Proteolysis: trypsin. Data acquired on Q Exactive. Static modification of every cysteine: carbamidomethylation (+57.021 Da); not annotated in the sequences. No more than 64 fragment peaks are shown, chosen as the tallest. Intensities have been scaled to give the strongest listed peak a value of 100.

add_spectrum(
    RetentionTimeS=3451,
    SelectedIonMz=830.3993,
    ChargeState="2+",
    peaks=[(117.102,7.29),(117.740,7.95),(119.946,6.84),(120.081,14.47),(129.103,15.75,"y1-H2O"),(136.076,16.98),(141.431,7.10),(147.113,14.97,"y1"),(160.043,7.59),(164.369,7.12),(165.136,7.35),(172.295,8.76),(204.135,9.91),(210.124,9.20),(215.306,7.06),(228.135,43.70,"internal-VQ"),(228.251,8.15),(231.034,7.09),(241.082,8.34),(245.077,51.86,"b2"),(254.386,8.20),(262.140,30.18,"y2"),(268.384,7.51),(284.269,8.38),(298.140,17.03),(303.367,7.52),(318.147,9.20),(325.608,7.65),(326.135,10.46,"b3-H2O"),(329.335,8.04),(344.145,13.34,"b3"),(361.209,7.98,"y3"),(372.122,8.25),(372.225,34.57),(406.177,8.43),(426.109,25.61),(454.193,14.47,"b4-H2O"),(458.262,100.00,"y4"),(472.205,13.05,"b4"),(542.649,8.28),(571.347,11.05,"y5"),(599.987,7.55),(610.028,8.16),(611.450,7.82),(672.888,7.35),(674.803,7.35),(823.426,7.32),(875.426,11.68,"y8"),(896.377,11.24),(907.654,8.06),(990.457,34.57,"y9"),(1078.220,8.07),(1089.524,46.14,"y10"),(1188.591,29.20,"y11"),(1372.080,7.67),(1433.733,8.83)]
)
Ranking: {"EDVQVVDCGSLPVDK": "confident"}
Mods: only the fixed ones | Elemental formula: C69H114N18O27S | Monoisotopic mass: 1658.7822 Da | Precursor mass error: +1.1 ppm | Share of listed intensity explained: 54%